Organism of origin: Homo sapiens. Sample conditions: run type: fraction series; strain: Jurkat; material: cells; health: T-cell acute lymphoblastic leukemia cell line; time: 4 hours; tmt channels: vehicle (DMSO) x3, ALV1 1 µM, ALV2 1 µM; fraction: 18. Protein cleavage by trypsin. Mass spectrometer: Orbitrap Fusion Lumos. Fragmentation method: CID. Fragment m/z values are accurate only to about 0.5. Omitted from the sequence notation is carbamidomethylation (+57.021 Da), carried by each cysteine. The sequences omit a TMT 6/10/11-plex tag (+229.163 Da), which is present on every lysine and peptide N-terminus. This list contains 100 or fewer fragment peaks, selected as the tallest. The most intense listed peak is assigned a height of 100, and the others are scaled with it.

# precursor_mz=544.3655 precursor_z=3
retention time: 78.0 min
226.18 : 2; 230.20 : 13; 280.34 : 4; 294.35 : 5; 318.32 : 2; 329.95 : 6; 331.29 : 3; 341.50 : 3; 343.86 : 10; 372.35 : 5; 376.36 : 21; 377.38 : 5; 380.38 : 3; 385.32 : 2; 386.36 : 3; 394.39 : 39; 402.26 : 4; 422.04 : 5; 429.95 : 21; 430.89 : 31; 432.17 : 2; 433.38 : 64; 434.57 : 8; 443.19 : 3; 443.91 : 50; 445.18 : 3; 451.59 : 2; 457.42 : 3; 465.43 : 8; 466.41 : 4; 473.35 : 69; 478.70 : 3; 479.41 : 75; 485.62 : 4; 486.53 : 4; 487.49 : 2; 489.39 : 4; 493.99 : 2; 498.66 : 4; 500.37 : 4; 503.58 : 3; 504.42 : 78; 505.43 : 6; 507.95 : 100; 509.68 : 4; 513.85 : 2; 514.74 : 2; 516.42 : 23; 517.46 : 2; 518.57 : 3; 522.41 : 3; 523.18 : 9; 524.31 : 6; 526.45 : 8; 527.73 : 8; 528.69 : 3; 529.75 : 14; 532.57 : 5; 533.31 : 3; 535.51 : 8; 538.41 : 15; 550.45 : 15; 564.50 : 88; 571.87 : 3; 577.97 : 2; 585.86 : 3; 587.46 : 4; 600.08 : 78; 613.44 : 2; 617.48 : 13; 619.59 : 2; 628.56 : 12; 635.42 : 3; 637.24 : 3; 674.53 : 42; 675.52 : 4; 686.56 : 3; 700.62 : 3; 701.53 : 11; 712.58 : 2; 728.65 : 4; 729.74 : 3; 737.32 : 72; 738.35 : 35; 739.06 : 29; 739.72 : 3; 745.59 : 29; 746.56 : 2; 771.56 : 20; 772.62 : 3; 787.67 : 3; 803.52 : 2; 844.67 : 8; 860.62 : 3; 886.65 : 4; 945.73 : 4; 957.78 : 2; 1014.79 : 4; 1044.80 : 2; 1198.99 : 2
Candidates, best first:
1) KNSILLQK, secure
Elemental formula: C66[13C]12H138N15[15N]3O18 | Precursor mass error: -0.2 ppm | Explained intensity: 29% | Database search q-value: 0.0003 | Source protein: Potassium/sodium hyperpolarization-activated cyclic nucleotide-gated channel 1 (HCN1, O60741) | Position in protein: 597-604 | Taxon: Homo sapiens | Precursor neutral mass: 1630.075 Da
Assignments: 376.36 (y1), 377.38 (y1 13C), 504.42 (y2), 505.43 (y2 13C), 507.95 (b5 2+), 523.18 (y7 2+), 538.41 (prec-H2O 3+), 564.50 (b6 2+), 587.46 (b1), 617.48 (y3), 628.56 (b7 2+), 701.53 (b2), 771.56 (b3-NH3), 772.62 (b3-NH3 13C), 1014.79 (b5), 1044.80 (y7)